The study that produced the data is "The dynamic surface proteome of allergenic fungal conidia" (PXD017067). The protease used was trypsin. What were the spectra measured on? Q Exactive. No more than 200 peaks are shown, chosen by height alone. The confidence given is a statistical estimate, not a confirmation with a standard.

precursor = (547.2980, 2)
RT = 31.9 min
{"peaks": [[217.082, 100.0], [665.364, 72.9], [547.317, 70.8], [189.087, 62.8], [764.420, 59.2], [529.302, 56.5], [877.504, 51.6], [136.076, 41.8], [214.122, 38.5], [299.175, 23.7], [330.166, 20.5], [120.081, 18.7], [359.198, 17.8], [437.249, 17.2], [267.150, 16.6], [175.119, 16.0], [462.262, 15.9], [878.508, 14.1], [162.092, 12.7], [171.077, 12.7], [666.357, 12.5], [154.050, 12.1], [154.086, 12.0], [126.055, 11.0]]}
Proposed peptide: SELVVEYVR
P(correct): 0.99
Lower-ranked matches: nothing close
Modified residues: none | Formula: C49H80N12O16 | Explained intensity: 58% | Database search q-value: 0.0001 | Source protein: Aspergillopepsin, putaitve (AFUA_7G01200, Q4WAG2) | Protein positions: 269-277 | Termini: one end was not made by the enzyme | Order not shown by the fragments: S1-E2, V5-E6, Y7-V8
Peak assignments:
- 217.082: b2
- 665.364: y5
- 189.087: a2
- 764.420: y6
- 877.504: y7
- 136.076: immonium Y
- 330.166: b3
- 437.249: y3
- 175.119: y1
- 878.508: y7 iso1